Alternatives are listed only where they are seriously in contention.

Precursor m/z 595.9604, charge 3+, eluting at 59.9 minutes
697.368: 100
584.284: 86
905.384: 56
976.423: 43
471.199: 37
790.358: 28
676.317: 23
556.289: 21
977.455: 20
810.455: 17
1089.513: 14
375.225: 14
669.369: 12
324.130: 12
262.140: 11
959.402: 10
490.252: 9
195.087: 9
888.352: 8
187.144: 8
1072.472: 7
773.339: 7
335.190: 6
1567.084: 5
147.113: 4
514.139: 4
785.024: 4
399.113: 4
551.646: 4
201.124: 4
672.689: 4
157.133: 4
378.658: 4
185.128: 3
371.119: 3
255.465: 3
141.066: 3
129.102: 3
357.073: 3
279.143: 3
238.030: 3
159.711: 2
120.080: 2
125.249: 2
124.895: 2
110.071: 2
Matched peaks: 147.113 y1, 262.140 y2, 375.225 y3, 490.252 y4, 676.317 y6, 790.358 y7, 905.384 y8, 976.423 y9, 1089.513 y10, 195.087 b2, 324.130 b3, 471.199 b4, 584.284 b5, 697.368 b6, 810.455 b7, 129.102 y1-H2O, 773.339 y7-NH3, 888.352 y8-NH3, 959.402 y9-NH3, 1072.472 y10-NH3, 556.289 a5, 669.369 a6, 157.133 int(LA-CO), 185.128 int(LA), 110.071 imm. H, 120.080 imm. F
What it could be:
1. GHEFIILADNGEDLDK, probability 0.99
Mods: none
Elemental formula: C78H120N20O28
Theoretical neutral mass: 1784.8581 Da
Precursor mass error: +0.7 ppm
Bonds covered: 13 of 15

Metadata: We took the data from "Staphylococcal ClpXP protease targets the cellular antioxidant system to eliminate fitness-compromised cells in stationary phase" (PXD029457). The sample material stems from Staphylococcus aureus. The peptides result from digestion with trypsin. Instrument for these spectra: Orbitrap Fusion Lumos.